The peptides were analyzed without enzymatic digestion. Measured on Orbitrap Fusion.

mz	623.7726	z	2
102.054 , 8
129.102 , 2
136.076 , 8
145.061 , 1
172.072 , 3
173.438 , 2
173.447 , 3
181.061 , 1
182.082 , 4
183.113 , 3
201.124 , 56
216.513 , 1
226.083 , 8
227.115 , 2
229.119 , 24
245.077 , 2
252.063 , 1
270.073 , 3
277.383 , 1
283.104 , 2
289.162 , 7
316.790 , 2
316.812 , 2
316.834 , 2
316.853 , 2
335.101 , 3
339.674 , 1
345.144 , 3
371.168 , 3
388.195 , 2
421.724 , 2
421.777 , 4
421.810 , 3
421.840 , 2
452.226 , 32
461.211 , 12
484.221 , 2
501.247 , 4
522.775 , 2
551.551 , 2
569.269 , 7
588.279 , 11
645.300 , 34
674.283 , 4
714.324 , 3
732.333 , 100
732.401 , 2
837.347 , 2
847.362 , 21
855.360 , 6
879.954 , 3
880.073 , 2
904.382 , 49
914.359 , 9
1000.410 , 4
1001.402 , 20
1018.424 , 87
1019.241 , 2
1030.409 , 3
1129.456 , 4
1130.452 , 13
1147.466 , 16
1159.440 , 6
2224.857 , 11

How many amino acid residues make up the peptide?
Its length is 11 residues.

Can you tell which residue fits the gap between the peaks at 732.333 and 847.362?
Difference 115.029, in line with aspartate (D) (residue mass 115.027).

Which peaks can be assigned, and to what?
y1 at 182.082, y2 at 345.144, y3 at 501.247, y4 at 588.279, y5 at 645.300, y6 at 732.333, y7 at 847.362, y8 at 904.382, y9 at 1018.424, y10 at 1147.466, b2 at 229.119, y3-NH3 at 484.221, y6-H2O at 714.324, y9-H2O at 1000.410, y9-NH3 at 1001.402, y10-H2O at 1129.456, a2 at 201.124, internal SG at 145.061, internal NG at 172.072, internal SGSR at 388.195, immonium E at 102.054, immonium Y at 136.076

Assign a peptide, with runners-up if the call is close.
VENGDSGSRYY
Certainty: very high

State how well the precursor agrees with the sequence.
Error in ppm: +3.6 (calculated m/z 623.7704).